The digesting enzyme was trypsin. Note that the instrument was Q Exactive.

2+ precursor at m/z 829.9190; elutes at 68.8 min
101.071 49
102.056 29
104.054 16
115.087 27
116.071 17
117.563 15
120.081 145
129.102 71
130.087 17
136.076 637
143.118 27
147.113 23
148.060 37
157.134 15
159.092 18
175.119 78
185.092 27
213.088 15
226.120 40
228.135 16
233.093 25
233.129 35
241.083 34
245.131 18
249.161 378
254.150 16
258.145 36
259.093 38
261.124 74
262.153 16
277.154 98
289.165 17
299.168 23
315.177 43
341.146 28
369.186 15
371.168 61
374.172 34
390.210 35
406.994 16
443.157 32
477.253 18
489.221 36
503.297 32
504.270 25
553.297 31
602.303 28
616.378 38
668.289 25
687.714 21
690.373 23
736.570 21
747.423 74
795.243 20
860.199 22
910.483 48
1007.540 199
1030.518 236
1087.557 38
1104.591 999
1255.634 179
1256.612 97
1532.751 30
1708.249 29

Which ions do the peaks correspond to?
* 175.119 = y1
* 289.165 = y3
* 390.210 = y4
* 503.297 = y5
* 616.378 = y6
* 747.423 = y7
* 910.483 = y8
* 1007.540 = y9
* 504.270 = y9(2+)
* 1104.591 = y10
* 277.154 = b2
* 1087.557 = y10-17
* 249.161 = a2
* 185.092 = DP-28 internal
* 213.088 = DP internal
* 233.129 = PY-28 internal
* 245.131 = ML internal
* 261.124 = PY internal
* 489.221 = PPYM internal
* 602.303 = PPYML internal
* 104.054 = immonium M
* 136.076 = immonium Y

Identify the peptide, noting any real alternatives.
YLYDPPYMLITGGR (secure)
Probably mixed in: SGIFPQPQDMVVWR (2+), giving b3 258.145, y5 690.373, y8 1030.518, y10 1255.634